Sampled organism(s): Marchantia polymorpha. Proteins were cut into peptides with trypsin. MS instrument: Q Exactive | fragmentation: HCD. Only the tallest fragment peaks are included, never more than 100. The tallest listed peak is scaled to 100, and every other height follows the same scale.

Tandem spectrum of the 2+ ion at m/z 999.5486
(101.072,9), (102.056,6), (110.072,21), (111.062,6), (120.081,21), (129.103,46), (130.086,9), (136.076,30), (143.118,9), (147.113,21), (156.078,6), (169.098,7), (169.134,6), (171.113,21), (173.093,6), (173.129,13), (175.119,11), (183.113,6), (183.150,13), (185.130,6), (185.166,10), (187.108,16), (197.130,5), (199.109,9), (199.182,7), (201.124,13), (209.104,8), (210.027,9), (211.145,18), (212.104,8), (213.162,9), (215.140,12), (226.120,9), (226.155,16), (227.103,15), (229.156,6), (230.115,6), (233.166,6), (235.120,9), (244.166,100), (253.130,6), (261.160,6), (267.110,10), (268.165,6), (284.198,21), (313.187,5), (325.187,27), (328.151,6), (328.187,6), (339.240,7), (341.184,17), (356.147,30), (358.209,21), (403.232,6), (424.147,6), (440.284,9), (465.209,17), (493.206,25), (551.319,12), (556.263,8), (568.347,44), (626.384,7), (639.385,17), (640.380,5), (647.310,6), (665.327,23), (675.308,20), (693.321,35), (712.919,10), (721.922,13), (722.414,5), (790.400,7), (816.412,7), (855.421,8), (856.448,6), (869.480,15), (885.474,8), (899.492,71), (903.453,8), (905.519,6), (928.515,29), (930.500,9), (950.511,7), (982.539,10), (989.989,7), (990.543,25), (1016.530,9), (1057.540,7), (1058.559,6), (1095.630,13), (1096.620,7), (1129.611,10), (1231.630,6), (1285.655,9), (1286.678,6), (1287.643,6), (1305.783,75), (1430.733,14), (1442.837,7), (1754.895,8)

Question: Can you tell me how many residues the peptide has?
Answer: Its length is 18 residues.

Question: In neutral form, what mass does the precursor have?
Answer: 1997.083 Da, from (m/z − 1.00728) × 2.

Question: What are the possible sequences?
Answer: VTPEEHPILLTEAPLNPK
Confidence in the match: near certain, 99%
Next best: -

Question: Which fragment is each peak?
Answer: 147.11 [y1]; 244.17 [y2]; 358.21 [y3]; 568.35 [y5]; 639.39 [y6]; 869.48 [y8]; 1095.63 [y10]; 1305.78 [y12]; 1442.84 [y13]; 721.92 [y13^2]; 899.49 [y16^2]; 201.12 [b2]; 556.26 [b5]; 693.32 [b6]; 903.45 [b8]; 1016.53 [b9]; 1129.61 [b10]; 1430.73 [b13]; 129.10 [y1-H2O]; 130.09 [y1-NH3]; 226.16 [y2-H2O]; 341.18 [y3-NH3]; 551.32 [y5-NH3]; 712.92 [y13-H2O^2]; 183.11 [b2-H2O]; 675.31 [b6-H2O]; 173.13 [a2]; 665.33 [a6]; 990.54 [parent-H2O^2]; 169.10 [internal AP]; 171.11 [internal TP-CO]; 183.15 [internal PI-CO]; 197.13 [internal LT-H2O]; 199.11 [internal TP]; 211.15 [internal PI]; 212.10 [internal NP]; 215.14 [internal LT]; 227.10 [internal PE]; 235.12 [internal HP]; 267.11 [internal EH]; 325.19 [internal PLN]; 328.15 [internal TPE]; 356.15 [internal PEE]; 493.21 [internal PEEH]; 102.06 [imm(E)]; 110.07 [imm(H)]

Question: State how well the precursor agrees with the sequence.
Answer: The calculated m/z is 999.5489, so the error is -0.3 ppm.

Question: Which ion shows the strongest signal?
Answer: You are looking at y2 at m/z 244.166, which corresponds to the last 2 residues (PK), charge 1+.